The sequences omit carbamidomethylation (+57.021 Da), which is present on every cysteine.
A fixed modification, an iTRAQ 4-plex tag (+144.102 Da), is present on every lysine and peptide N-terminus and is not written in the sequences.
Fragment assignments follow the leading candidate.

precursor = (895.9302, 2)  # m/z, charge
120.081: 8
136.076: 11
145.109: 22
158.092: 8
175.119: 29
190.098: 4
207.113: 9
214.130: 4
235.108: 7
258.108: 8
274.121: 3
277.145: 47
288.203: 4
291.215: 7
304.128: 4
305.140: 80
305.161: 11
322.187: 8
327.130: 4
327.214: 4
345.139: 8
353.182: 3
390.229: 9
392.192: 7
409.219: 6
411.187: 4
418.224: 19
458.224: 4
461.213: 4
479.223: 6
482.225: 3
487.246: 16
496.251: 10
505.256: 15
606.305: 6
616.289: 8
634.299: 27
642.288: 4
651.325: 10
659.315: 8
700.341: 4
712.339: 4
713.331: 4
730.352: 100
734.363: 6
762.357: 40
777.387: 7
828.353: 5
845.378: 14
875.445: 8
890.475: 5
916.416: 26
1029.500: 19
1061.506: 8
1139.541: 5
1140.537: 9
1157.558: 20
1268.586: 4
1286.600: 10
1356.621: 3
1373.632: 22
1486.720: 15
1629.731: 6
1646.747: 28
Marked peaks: 120.081 -> immonium F, 136.076 -> immonium Y, 145.109 -> cleaved tag, 158.092 -> y1-NH3, 175.119 -> y1, 207.113 -> int AY-CO, 235.108 -> int AY, 258.108 -> int EQ, 277.145 -> a1, 305.140 -> b1, 305.161 -> y2-NH3, 322.187 -> y2, 327.130 -> int SEQ-H2O, 345.139 -> int SEQ, 390.229 -> a2, 392.192 -> y3-NH3, 409.219 -> y3, 418.224 -> b2, 458.224 -> int LSEQ, 479.223 -> y4-NH3, 487.246 -> b3-H2O, 496.251 -> y4, 505.256 -> b3, 606.305 -> a4, 616.289 -> b4-H2O, 634.299 -> b4, 642.288 -> y5-NH3, 659.315 -> y5, 712.339 -> y6-H2O, 713.331 -> y6-NH3, 730.352 -> y6, 734.363 -> a5, 762.357 -> b5, 828.353 -> y7-NH3, 845.378 -> y7, 875.445 -> b6, 916.416 -> y8, 1029.500 -> y9, 1061.506 -> b8, 1139.541 -> y10-H2O, 1140.537 -> y10-NH3, 1157.558 -> y10, 1268.586 -> y11-H2O, 1286.600 -> y11, 1373.632 -> y12, 1486.720 -> y13
Suggested sequence: CLSEQIADAYSSFR, very high
Modified residues: only the fixed ones; Theoretical neutral mass: 1789.8427 Da; Matched intensity: 87%; Bond coverage: 13 of 13; Protein match: Torsin-1A-interacting protein 1 (Tor1aip1, Q921T2); Protein positions: 436-449; Measured neutral mass: 1789.846 Da

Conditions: Sample origin: Mus musculus. The sample: material: sperm; itraq mix: Cmtm4 knockout and wild type. Proteolysis was carried out with trypsin. What were the spectra measured on? Q Exactive.